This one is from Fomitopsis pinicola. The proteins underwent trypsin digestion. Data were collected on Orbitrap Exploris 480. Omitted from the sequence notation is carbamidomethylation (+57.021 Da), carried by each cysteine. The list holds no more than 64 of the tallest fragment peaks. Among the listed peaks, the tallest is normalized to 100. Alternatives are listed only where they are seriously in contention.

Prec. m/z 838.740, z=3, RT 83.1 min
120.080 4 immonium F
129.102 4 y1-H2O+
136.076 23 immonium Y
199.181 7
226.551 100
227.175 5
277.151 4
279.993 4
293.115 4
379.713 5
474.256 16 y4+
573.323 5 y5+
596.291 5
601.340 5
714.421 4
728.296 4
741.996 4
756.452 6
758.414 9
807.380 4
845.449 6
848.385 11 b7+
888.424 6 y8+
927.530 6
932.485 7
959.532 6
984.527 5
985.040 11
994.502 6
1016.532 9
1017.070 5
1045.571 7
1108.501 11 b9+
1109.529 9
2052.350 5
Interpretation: RQFDSVDPYYELLEADVPTEK
How sure: 90%
Calculated mass: 2513.1962 Da
Cleavages seen: 5 of 20
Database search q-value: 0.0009